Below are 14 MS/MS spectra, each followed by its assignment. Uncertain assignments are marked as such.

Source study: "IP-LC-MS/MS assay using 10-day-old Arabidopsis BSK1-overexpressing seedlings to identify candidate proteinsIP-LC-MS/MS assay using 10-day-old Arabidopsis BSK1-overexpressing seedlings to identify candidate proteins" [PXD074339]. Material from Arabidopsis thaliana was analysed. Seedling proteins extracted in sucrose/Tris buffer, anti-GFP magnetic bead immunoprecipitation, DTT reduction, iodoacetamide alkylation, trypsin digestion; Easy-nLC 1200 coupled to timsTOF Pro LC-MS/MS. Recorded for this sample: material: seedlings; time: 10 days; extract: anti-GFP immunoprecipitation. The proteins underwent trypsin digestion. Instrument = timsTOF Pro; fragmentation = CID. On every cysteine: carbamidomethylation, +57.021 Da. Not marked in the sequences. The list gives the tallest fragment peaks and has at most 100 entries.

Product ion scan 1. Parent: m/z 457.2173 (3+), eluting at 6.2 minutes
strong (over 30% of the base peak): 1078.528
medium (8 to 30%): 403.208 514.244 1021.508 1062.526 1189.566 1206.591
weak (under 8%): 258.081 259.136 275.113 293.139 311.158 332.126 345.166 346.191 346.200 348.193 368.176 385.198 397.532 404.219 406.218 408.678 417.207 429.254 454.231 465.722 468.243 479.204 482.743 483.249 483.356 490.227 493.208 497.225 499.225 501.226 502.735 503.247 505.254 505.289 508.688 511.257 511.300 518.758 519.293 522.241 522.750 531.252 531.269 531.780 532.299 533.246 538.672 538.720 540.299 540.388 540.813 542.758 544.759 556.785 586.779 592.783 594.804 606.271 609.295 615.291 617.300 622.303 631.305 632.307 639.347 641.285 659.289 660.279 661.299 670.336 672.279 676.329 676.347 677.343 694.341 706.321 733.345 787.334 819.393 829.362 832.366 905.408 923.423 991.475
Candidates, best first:
#1 YQGGGGRYQGGGGR [very high, 99%]
Mass error: +1.3 ppm
Measured neutral mass: 1368.630 Da
Peak labels:
* 332.126 = b3-NH3
* 346.191 = y4
* 403.208 = y5
* 417.207 = y8-NH3^2
* 454.231 = y9^2
* 482.743 = y10^2
* 502.735 = y11-NH3^2
* 511.257 = y11^2
* 514.244 = y6-NH3
* 531.252 = y12-NH3^2
* 531.269 = y6
* 659.289 = b7-NH3
* 676.329 = b7
* 694.341 = y7
* 1021.508 = y11
* 1078.528 = y12
* 1189.566 = y13-NH3
* 1206.591 = y13

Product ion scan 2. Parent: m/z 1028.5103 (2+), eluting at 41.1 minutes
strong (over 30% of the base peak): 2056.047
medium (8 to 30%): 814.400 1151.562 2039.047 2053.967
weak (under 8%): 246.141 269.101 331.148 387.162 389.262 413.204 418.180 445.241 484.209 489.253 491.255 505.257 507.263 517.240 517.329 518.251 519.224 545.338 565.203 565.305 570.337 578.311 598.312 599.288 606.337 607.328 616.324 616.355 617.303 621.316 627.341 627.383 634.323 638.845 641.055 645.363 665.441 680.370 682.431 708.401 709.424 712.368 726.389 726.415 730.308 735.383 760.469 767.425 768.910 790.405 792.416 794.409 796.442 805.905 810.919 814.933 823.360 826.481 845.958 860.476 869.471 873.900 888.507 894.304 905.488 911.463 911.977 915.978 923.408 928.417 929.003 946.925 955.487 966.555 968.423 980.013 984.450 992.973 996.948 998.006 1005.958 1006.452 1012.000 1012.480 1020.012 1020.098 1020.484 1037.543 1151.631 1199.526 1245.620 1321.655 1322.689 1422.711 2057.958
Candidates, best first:
#1 FSNSVVTGLNNNEYQITR [high, 90%]
Mass error: +1.9 ppm
Measured neutral mass: 2055.006 Da
Peak labels:
* 331.148 = b3-H2O
* 418.180 = b4-H2O
* 517.240 = b5-H2O
* 616.324 = b6-H2O
* 617.303 = b6-NH3
* 634.323 = b6
* 680.370 = y5
* 735.383 = b7
* 810.919 = y14^2
* 905.488 = b9
* 911.463 = y16^2
* 1020.012 = precursor-NH3^2
* 1020.484 = y8-NH3
* 1151.562 = y9
* 1321.655 = y11
* 1422.711 = y12

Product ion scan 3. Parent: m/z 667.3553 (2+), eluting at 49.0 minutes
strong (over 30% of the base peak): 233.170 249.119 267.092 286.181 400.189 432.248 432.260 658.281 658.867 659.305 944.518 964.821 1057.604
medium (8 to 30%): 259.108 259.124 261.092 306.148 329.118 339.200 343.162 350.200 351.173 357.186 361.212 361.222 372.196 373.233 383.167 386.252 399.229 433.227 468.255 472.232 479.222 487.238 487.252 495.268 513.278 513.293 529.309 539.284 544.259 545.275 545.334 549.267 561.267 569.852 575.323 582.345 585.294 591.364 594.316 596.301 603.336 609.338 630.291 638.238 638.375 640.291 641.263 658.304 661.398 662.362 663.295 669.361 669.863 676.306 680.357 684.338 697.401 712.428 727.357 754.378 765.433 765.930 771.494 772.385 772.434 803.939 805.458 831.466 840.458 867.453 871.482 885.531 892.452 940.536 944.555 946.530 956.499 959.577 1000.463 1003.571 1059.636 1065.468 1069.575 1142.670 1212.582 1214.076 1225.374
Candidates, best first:
#1 EFLNGDLIAKDV [very high, 99%]
Mass error: +2.6 ppm
Measured neutral mass: 1332.696 Da
Peak labels:
* 259.108 = b2-H2O
* 361.212 = y3
* 372.196 = b3-H2O
* 432.248 = y4
* 529.309 = y10^2
* 545.334 = y5
* 561.267 = b5
* 594.316 = y11-NH3^2
* 658.281 = b6-H2O
* 676.306 = b6
* 944.518 = y9
* 956.499 = b9-NH3
* 1057.604 = y10

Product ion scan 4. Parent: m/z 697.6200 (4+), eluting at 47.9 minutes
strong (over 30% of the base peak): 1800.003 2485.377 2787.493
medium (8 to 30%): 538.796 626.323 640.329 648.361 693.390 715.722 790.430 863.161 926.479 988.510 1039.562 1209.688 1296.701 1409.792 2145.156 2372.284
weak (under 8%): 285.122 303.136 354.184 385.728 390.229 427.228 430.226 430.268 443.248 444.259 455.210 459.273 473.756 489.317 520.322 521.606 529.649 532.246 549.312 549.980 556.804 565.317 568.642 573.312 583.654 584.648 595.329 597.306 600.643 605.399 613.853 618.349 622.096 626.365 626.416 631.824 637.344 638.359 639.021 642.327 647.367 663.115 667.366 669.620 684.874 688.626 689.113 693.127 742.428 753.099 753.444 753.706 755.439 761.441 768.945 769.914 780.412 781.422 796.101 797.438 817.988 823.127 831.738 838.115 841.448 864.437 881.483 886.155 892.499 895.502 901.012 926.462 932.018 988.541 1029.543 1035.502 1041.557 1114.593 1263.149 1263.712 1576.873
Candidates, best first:
#1 NSTIDLTKDPGHVLSVAIEGNHVGSVK [high, 90%]
Mass error: -1.9 ppm
Measured neutral mass: 2786.451 Da
Peak labels:
* 285.122 = b3-H2O
* 303.136 = b3
* 489.317 = y5
* 549.312 = y16^3
* 583.654 = b17^3
* 622.096 = y24^4
* 626.323 = b6-H2O
* 626.365 = y6
* 631.824 = b12-NH3^2
* 639.021 = y19^3
* 640.329 = b12^2
* 693.127 = precursor-H2O^4
* 753.099 = y22^3
* 780.412 = y8-NH3
* 781.422 = b15-NH3^2
* 797.438 = y8
* 926.462 = y9
* 988.510 = b9
* 1039.562 = y10
* 1209.688 = y12
* 1263.149 = b25-NH3^2
* 1296.701 = y13
* 1409.792 = y14
* 1800.003 = y18
* 2372.284 = y23
* 2485.377 = y24
* 2787.493 = precursor

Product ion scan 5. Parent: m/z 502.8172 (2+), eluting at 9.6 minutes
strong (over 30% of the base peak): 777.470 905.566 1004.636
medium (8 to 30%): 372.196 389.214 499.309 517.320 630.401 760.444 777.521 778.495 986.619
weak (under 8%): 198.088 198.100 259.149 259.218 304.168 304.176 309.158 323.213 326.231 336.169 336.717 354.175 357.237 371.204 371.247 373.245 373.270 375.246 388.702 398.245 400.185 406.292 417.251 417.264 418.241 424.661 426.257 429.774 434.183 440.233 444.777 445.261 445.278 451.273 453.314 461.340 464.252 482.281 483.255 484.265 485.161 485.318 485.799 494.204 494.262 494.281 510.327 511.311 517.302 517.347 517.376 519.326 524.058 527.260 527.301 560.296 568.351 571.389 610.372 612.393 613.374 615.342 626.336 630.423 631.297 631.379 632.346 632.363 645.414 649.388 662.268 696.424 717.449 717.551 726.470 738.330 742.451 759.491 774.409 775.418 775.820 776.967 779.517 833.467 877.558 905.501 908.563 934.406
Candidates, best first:
#1 VKFLKQNK [very high, 99%]
Mass error: +2.0 ppm
Measured neutral mass: 1003.620 Da
Peak labels:
* 357.237 = b3-H2O
* 372.196 = y3-NH3
* 375.246 = b3
* 389.214 = y3
* 429.774 = b7^2
* 444.777 = y7-NH3^2
* 517.302 = y4
* 517.320 = internal FLKQ
* 613.374 = y5-NH3
* 630.401 = y5
* 726.470 = b6-H2O
* 760.444 = y6-NH3
* 777.470 = y6
* 905.566 = y7
* 1004.636 = precursor

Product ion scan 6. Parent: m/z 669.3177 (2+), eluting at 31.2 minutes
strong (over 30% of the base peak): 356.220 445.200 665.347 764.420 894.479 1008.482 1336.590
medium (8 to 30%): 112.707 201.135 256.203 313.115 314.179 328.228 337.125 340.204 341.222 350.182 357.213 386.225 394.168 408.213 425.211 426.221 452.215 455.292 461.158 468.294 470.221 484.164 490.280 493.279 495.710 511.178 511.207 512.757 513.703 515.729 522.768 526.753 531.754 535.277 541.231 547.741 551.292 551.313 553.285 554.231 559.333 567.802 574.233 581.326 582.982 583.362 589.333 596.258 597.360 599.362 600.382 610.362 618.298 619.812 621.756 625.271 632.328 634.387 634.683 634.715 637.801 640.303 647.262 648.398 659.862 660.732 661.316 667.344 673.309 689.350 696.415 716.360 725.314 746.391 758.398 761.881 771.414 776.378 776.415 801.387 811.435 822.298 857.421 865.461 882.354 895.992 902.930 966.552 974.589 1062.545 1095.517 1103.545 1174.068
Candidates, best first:
#1 TDIDEVNFQTR [high, 90%]
Mass error: -3.8 ppm
Measured neutral mass: 1336.621 Da
Peak labels:
* 386.225 = y3-H2O
* 445.200 = b4
* 551.292 = y4
* 574.233 = b5
* 665.347 = y5
* 673.309 = b6
* 746.391 = y6-H2O
* 764.420 = y6
* 1008.482 = y8
* 1103.545 = y9-H2O

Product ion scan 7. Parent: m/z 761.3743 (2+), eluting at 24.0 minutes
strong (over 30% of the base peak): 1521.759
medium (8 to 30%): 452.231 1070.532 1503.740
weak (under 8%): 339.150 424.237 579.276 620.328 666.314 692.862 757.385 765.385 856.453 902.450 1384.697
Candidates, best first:
#1 HSNIPAHVSPCFR [high, 90%]
Mass error: +2.2 ppm
Measured neutral mass: 1520.734 Da
Peak labels:
* 339.150 = b3
* 424.237 = a4
* 452.231 = b4
* 579.276 = y4
* 620.328 = b6
* 666.314 = y5
* 757.385 = b7
* 765.385 = y6
* 856.453 = b8
* 902.450 = y7
* 1070.532 = y9
* 1384.697 = y12
* 1521.759 = precursor

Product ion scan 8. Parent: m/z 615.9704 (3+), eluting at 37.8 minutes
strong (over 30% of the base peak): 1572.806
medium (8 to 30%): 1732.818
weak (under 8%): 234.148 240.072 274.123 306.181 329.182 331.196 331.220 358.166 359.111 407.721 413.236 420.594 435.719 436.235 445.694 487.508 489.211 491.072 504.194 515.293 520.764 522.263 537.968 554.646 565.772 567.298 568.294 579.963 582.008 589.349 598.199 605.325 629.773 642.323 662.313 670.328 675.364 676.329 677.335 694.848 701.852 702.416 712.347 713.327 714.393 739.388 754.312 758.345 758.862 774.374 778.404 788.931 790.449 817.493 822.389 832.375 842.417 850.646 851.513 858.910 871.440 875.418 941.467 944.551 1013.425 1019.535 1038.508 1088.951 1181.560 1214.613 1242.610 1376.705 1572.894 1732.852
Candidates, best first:
#1 ICPVCREDLVCLPSK [low, 50%]
Measured neutral mass: 1844.889 Da
Peak labels:
* 234.148 = y2
* 274.123 = b2
* 331.196 = y3
* 358.166 = internal EDL
* 522.263 = y9-NH3^2
* 758.345 = b12^2
* 1013.425 = b8-NH3
* 1214.613 = a10
* 1242.610 = b10
* 1572.806 = y13
* 1732.818 = y14

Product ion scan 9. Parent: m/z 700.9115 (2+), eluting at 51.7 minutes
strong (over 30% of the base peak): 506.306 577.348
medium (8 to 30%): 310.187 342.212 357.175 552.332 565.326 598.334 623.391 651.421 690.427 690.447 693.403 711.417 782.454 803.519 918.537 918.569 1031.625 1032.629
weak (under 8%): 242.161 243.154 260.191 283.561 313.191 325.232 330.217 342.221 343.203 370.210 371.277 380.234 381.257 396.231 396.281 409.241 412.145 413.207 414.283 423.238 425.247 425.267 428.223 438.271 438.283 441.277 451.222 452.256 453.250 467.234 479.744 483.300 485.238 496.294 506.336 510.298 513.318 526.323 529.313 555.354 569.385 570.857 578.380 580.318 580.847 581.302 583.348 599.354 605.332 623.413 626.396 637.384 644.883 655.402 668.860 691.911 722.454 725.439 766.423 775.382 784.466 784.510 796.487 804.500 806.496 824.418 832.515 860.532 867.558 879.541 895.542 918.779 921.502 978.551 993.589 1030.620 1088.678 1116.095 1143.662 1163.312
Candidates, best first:
#1 LGAQLDILAPVKY [high, 90%]
Mass error: +0.7 ppm
Measured neutral mass: 1399.808 Da
Peak labels:
* 313.191 = internal AQL
* 342.221 = a4
* 370.210 = b4
* 381.257 = internal LAPV
* 409.241 = y3
* 428.223 = internal AQLD
* 483.300 = b5
* 506.306 = y4
* 577.348 = y5
* 580.318 = b6-H2O
* 581.302 = b6-NH3
* 598.334 = b6
* 690.427 = y6
* 691.911 = precursor-H2O^2
* 693.403 = b7-H2O
* 711.417 = b7
* 803.519 = y7
* 806.496 = b8-H2O
* 895.542 = b9
* 918.537 = y8
* 1031.625 = y9
* 1032.629 = y9 M+1

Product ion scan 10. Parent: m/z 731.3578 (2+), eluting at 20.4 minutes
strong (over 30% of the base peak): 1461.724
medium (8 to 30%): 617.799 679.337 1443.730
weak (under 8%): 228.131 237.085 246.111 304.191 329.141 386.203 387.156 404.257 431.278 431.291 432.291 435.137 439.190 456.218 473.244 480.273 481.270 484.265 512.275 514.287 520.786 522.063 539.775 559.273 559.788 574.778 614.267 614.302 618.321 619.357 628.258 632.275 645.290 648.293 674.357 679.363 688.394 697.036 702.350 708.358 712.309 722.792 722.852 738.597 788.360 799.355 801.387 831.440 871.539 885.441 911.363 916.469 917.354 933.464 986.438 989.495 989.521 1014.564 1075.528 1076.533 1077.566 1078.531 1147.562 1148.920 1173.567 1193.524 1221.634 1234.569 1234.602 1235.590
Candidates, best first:
#1 NLSASGDEAWKQR [very high, 99%]
Mass error: +0.2 ppm
Measured neutral mass: 1460.701 Da
Peak labels:
* 228.131 = b2
* 386.203 = b4
* 431.278 = y3
* 456.218 = b5-NH3
* 473.244 = b5
* 617.799 = y11^2
* 628.258 = b7-NH3
* 645.290 = b7
* 688.394 = y5
* 722.852 = precursor-NH3^2
* 989.495 = y8
* 1076.533 = y9
* 1147.562 = y10
* 1234.569 = y11
* 1461.724 = precursor

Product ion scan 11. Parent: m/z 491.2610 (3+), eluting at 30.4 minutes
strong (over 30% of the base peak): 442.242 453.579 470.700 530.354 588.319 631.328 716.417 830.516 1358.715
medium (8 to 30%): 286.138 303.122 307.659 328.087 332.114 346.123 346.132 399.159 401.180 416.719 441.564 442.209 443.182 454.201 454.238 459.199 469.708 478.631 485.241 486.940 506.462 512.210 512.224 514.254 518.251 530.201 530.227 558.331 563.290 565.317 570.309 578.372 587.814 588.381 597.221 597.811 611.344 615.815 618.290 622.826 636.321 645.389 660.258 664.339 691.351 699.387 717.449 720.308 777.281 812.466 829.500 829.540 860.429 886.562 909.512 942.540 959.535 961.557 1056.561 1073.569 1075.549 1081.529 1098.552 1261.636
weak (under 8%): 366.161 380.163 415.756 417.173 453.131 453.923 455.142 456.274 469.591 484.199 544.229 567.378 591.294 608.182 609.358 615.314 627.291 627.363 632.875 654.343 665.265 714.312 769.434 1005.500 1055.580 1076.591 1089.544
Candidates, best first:
#1 IPSTDEIADRINK [very high, 99%]
Mass error: -4.5 ppm
Measured neutral mass: 1470.761 Da
Peak labels:
* 514.254 = b5
* 530.354 = y4
* 587.814 = y10^2
* 597.811 = b11-NH3^2
* 622.826 = y11-NH3^2
* 627.363 = y5-H2O
* 631.328 = y11^2
* 654.343 = b12-H2O^2
* 699.387 = y6-NH3
* 716.417 = y6
* 812.466 = y7-NH3
* 829.500 = y7
* 1056.561 = y9-NH3
* 1073.569 = y9
* 1081.529 = b10-NH3
* 1098.552 = b10
* 1261.636 = y11
* 1358.715 = y12

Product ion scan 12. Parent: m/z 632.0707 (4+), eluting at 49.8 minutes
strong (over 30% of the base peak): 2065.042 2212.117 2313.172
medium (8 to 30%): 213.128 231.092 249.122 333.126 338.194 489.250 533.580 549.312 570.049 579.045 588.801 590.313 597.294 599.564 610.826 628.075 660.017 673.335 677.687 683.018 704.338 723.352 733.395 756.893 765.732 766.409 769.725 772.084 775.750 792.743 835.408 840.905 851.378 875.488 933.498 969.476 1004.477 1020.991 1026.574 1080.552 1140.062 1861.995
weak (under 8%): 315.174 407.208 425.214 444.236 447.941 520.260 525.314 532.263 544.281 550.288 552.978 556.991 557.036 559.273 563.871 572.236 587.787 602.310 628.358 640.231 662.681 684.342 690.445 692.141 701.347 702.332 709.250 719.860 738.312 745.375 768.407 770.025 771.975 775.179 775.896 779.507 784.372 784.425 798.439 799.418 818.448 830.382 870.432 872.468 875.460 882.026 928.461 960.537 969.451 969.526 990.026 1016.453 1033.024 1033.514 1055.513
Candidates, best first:
#1 (ac)-AVTFSDLHTEEGVKSVEEHLAGK [low, 60%]
Measured neutral mass: 2524.254 Da
Peak labels:
* 213.128 = b2
* 525.314 = y5
* 549.312 = y10^2
* 579.045 = y21^4
* 660.017 = y18^3
* 875.460 = y16^2
* 969.526 = y9
* 1033.024 = y19^2
* 2065.042 = y19
* 2212.117 = y20
* 2313.172 = y21

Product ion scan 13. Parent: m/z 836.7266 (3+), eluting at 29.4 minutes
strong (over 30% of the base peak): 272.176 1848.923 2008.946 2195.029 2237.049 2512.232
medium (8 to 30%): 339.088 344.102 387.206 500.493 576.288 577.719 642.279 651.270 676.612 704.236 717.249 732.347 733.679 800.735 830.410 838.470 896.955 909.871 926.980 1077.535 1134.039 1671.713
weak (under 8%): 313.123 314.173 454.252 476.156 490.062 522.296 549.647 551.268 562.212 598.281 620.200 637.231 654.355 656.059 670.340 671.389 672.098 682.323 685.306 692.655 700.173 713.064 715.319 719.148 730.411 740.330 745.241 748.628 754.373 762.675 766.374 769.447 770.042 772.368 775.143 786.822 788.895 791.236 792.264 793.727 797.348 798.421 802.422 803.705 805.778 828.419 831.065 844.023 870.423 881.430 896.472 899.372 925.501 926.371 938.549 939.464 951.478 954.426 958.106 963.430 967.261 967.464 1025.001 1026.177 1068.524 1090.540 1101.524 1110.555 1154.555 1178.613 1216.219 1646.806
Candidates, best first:
#1 EAIWCGSTNSTTEEGKELKDPR [high, 90%]
Mass error: -0.7 ppm
Measured neutral mass: 2507.158 Da
Peak labels:
* 272.176 = y2
* 314.173 = b3
* 387.206 = y3
* 642.279 = b5-H2O
* 732.347 = y19^3
* 770.042 = y20^3
* 793.727 = y21^3
* 802.422 = y14^2
* 831.065 = precursor-NH3^3
* 925.501 = y8-NH3
* 1154.555 = y20^2
* 1848.923 = y17
* 2008.946 = y18
* 2195.029 = y19
* 2237.049 = b20

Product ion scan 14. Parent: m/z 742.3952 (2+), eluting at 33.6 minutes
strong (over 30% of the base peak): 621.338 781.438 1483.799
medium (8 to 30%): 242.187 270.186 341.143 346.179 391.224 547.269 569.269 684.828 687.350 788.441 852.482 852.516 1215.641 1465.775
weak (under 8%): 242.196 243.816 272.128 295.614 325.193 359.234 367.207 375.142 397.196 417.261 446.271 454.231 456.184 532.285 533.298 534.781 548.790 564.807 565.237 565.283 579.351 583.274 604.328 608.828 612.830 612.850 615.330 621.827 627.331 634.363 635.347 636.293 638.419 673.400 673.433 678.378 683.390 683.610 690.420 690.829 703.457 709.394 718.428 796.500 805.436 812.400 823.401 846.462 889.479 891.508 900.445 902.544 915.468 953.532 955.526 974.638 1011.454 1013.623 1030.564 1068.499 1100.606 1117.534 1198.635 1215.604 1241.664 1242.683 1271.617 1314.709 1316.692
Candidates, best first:
#1 ELPNELDQLKER [high, 90%]
Mass error: +5.4 ppm
Measured neutral mass: 1482.776 Da
Peak labels:
* 454.231 = b4
* 583.274 = b5
* 612.830 = y10-NH3^2
* 621.338 = y10^2
* 673.400 = y5
* 788.441 = y6
* 1030.564 = y8
* 1241.664 = y10
* 1483.799 = precursor